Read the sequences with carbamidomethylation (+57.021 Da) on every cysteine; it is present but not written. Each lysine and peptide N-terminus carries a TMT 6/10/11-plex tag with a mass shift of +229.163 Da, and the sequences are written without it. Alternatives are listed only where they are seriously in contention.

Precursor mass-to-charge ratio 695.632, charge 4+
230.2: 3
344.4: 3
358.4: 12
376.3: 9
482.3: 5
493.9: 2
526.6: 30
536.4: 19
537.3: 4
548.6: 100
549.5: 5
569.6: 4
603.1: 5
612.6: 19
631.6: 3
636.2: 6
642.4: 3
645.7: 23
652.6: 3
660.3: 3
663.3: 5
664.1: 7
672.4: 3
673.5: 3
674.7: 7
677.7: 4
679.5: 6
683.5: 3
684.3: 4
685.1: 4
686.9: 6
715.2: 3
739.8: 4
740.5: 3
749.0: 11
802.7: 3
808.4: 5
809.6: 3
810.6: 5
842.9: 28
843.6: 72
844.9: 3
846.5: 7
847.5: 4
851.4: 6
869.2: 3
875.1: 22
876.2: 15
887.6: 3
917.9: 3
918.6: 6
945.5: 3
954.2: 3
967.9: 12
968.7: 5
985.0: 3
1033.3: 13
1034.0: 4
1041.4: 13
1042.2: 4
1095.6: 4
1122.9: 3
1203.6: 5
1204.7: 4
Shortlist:
* QKPPADLRPDEEVFYCK | 0.99
Mods: only the fixed ones
Elemental formula: C117[13C]12H202N27[15N]3O35S
Calculated mass: 2778.4983 Da
Share of listed intensity explained: 54%
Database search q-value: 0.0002
Species: Homo sapiens
Residues whose order the peaks leave open: Q1-K2, P3-D6, L7-D10
Annotation: 376.3 y1+ | 536.4 y2+ | 846.5 y4+ | 945.5 y5+ | 1203.6 y7+ | 842.9 y11++ | 1033.3 y15++ | 1095.6 b6+ | 548.6 b6++ | 526.6 b10+++ | 612.6 b12+++ | 967.9 b13++ | 645.7 b13+++ | 1041.4 b14++ | 749.0 b15+++ | 358.4 b1+ or b2++ | 537.3 y2+ M+1 | 847.5 y4+ M+1 | 1204.7 y7+ M+1

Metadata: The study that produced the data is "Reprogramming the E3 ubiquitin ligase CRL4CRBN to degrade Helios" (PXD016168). This one is from Homo sapiens. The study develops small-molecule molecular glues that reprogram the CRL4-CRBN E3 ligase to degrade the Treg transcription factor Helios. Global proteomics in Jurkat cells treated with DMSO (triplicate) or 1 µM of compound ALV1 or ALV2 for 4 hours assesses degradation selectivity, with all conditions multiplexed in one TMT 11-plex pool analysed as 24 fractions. The sample: run type: fraction series; strain: Jurkat; material: cells; health: T-cell acute lymphoblastic leukemia cell line; time: 4 hours; tmt channels: vehicle (DMSO) x3, ALV1 1 µM, ALV2 1 µM; fraction: 22. Digested with trypsin. Fragmentation was carried out by CID, with Orbitrap Fusion Lumos as the instrument. Fragment masses are of low resolution, good to about 0.5 m/z.